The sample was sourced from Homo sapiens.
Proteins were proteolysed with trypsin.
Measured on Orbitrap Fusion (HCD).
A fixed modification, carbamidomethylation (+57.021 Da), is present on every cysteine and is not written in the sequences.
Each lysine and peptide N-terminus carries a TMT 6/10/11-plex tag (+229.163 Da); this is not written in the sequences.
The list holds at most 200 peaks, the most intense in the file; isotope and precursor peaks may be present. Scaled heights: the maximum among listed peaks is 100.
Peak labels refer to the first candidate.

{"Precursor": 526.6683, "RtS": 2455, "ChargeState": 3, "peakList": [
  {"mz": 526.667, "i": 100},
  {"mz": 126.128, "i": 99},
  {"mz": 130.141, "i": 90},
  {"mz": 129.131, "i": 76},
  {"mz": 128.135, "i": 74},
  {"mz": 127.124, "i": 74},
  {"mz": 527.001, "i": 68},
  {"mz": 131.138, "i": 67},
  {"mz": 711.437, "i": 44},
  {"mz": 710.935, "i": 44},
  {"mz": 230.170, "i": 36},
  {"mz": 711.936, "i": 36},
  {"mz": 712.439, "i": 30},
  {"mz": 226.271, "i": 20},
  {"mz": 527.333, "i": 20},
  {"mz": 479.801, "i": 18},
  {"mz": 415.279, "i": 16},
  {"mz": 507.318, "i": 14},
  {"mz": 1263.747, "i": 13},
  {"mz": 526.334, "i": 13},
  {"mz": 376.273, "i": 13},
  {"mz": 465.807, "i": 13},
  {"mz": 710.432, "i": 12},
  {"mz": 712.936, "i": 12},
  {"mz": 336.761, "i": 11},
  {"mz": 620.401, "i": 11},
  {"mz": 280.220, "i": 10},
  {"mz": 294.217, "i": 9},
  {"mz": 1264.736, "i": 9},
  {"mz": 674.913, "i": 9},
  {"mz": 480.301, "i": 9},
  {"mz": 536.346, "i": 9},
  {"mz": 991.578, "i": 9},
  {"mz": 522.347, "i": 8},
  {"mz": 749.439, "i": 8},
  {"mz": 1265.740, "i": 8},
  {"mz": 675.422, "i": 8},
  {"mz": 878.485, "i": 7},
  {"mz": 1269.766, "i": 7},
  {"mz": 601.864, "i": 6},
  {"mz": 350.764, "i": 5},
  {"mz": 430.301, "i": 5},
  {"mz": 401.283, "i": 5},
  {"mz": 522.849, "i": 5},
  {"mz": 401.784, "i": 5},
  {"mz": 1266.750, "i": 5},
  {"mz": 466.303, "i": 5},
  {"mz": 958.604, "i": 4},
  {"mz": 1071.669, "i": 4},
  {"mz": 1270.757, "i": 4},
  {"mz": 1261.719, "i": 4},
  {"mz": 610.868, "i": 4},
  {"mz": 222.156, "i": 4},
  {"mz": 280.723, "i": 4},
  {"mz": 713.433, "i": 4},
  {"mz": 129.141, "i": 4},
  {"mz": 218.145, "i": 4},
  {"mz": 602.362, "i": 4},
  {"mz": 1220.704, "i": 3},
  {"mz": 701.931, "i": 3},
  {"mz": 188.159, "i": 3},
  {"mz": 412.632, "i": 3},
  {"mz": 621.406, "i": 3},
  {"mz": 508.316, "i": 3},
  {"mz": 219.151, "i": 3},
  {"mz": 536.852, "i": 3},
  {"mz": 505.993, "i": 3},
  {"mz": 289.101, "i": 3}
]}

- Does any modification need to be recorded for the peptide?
  None to report.

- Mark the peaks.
  126.13: tag reporter
127.12: tag reporter
128.14: tag reporter
129.13: tag reporter
129.14: tag reporter
130.14: tag reporter
131.14: tag reporter
230.17: whole tag
294.22: b1++
350.76: b2++
376.27: y1
415.28: b3++
479.80: b4++
480.30: b4++ iso1
507.32: y2
526.67: prec+++
527.00: prec+++ iso1
527.33: prec+++ iso2
536.35: b5++
536.85: b5++ iso1
601.86: b6++
602.36: b6++ iso1
620.40: y3
621.41: y3 iso1
749.44: y4
878.49: y5
958.60: b4
991.58: y6
1071.67: b5

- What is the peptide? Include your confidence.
  KLEELMK 90%; or KIEELMK 5%